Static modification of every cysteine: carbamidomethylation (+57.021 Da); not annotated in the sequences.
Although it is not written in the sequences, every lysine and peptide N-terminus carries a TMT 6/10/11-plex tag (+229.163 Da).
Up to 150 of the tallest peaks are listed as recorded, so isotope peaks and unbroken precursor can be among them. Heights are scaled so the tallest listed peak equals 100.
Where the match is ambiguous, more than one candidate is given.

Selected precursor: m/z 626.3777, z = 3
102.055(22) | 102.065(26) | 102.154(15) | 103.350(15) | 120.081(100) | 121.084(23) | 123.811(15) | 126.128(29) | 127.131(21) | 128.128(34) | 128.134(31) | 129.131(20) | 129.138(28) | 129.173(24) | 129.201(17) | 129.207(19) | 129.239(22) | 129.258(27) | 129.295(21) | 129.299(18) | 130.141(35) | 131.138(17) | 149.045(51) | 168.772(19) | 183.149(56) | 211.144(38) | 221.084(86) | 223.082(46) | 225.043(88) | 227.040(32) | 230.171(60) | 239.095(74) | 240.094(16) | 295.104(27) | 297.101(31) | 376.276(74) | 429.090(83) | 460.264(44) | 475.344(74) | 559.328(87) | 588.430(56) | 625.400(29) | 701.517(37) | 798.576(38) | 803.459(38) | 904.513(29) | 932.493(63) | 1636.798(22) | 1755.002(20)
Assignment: TEVPFEFPLLVK [firm]
Mods: only the fixed ones | Elemental formula: C86[13C]8H147N15[15N]2O22 | Calculated monoisotopic mass: 1876.1116 Da | Precursor error: -0.2 ppm | Bond coverage: 9 of 11 | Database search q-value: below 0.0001
Ions assigned: 102.06 is immonium E, 120.08 is immonium F, 121.08 is immonium F 13C, 126.13 is reporter, 127.13 is reporter, 128.13 is reporter, 128.13 is reporter, 129.13 is reporter, 129.14 is reporter, 130.14 is reporter, 131.14 is reporter, 183.15 is int(PL-CO), 211.14 is int(PL), 230.17 is cleaved tag, 376.28 is y1, 460.26 is b2, 475.34 is y2, 559.33 is b3, 588.43 is y3, 701.52 is y4, 798.58 is y5, 803.46 is b5, 932.49 is b6

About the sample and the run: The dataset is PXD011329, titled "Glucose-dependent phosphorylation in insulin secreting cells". Source species: Rattus norvegicus. Experimental condition: strain: INS-1E; material: cell lysate; medium: Krebs-Ringer bicarbonate HEPES buffer; multiplexed conditions: high glucose 16.7 mM and low glucose 2.5 mM at 5, 30 and 60 min. The enzyme used for digestion was trypsin. Instrument for these spectra: LTQ Orbitrap Elite.